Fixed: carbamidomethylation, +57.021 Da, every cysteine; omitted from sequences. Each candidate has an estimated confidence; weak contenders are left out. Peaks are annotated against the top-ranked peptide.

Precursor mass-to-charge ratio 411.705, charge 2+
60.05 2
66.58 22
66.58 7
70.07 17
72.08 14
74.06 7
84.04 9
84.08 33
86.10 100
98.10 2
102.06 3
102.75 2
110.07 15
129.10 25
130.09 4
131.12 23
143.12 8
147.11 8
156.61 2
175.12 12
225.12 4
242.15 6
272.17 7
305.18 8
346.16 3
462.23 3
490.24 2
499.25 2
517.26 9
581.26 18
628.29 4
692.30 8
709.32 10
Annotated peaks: {"60.05": "immonium S", "84.04": "immonium E-H2O", "84.08": "immonium K-NH3", "86.10": "immonium L/I", "102.06": "immonium E", "129.10": "y1-H2O", "130.09": "y1-NH3", "147.11": "y1", "225.12": "b2-NH3", "242.15": "b2", "305.18": "y3", "346.16": "y6-H2O 2+", "517.26": "y5-CH4SO", "581.26": "y5", "692.30": "y6-NH3", "709.32": "y6"}
Candidate: LQEM[Oxidation]SAK
Match probability: 99%
Modified residues: oxidation on M4 | Elemental formula: C33H59N9O13S | Calculated monoisotopic mass: 821.3953 Da | Backbone bonds with an ion: 4 of 6 | Protein match: Adenosylhomocysteinase (ahcY, Q1CY84) | Protein positions: 209-215 | Residues whose order the peaks leave open: E3-M4, S5-A6

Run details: Species of origin: Myxococcus xanthus DK 1622. Recorded for this sample: strain: DK1622 derivative. The digestion used trypsin. Acquisition instrument: Q Exactive.